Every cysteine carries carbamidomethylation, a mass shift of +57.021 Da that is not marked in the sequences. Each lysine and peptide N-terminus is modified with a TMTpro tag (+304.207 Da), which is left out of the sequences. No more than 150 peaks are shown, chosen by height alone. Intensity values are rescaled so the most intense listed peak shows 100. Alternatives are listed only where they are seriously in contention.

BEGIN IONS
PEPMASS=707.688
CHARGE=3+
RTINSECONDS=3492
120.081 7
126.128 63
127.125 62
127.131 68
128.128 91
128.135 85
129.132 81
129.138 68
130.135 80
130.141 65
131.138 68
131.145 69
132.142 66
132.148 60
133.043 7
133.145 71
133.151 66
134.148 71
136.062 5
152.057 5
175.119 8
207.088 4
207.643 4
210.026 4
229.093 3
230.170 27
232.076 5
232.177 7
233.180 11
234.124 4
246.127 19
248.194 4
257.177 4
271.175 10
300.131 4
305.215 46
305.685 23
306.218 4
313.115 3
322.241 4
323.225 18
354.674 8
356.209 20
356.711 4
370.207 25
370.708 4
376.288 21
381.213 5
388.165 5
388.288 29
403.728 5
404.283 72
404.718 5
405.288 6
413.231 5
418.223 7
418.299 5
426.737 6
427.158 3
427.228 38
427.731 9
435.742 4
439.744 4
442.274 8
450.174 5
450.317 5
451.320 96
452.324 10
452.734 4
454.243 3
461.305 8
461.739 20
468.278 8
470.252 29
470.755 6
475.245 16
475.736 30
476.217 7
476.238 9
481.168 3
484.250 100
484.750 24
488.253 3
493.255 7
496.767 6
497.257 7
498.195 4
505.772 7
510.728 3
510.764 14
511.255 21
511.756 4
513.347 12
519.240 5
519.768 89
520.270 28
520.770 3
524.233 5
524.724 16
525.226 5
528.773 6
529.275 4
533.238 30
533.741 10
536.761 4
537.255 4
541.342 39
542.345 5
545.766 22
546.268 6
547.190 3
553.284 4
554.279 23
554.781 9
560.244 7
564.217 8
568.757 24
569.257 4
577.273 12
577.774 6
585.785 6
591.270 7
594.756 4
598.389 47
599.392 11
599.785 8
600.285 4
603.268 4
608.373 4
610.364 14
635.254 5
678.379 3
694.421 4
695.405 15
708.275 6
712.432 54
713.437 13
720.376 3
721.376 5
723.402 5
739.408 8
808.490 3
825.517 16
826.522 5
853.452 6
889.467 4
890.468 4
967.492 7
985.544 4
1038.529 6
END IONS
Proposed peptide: VHS[+79.9663]ENNACINFK
Match confidence: 99%
PTMs: phosphorylation on S3
Monoisotopic mass: 2120.0371 Da
Bonds covered: 10 of 11
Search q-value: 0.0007
Taxon: Mus musculus
Stretches of unproven order: E4-N5
Ion assignments:
b6-H3PO4++ 484.250
y1 451.320
reporter ion 128.128
b7-H3PO4++ 519.768
reporter ion 128.135
reporter ion 129.132
reporter ion 130.135
b1 404.283
reporter ion 133.145
reporter ion 134.148
reporter ion 131.145
reporter ion 129.138
reporter ion 127.131
reporter ion 131.138
reporter ion 132.142
reporter ion 133.151
reporter ion 130.141
reporter ion 126.128
reporter ion 127.125
reporter ion 132.148
y3 712.432
y2 598.389
intact tag 305.215
b2 541.342
b5-H3PO4++ 427.228
b6++ 533.238
b7-H3PO4++ isotope 520.270
b4-H3PO4++ 370.207
b6-H3PO4++ isotope 484.750
b7++ 568.757
b3-H3PO4++ 305.685
a1 376.288
y4 825.517
b6-NH3++ 524.724
y3-NH3 695.405
b3-H3PO4 610.364
y3 isotope 713.437
a2 513.347
y2 isotope 599.392
b6++ isotope 533.741
y1 isotope 452.324
b2++ 271.175
b5-H3PO4++ isotope 427.731
b3++ 354.674
b4-H3PO4 739.408
b8-H3PO4++ 599.785
F immonium 120.081
b5++ 476.217
b7-NH3++ 560.244
C(cam) immonium 133.043
b6-H3PO4 967.492
b5-H3PO4 853.452
b7-H3PO4 1038.529
b1 isotope 405.288
b6-NH3++ isotope 525.226
b2 isotope 542.345
y4 isotope 826.522
int AC 232.076
b6-H2O++ 524.233
int CIN 388.165
b8-H3PO4++ isotope 600.285
b4-H3PO4++ isotope 370.708
y5 985.544
int NNA 300.131
b7++ isotope 569.257
intact tag isotope 306.218
y3-H2O 694.421
int NN 229.093
y4-NH3 808.490
b7-H3PO4++ 2nd isotope 520.770

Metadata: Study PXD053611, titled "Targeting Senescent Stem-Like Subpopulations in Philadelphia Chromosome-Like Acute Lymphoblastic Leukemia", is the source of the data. Taxon: Mus musculus. The sample: run type: fraction series; material: leukemia cells from xenograft; health: CRLF2-rearranged Ph-like B-cell acute lymphoblastic leukemia; treatment: ruxolitinib in vivo; extract: TiO2 phosphopeptide enrichment; mixed channels: ruxolitinib 0, 3, 7, 28, 56 days in two xenograft models; fraction: 17. Protein digestion was performed with trypsin. Setup: Q Exactive HF, HCD.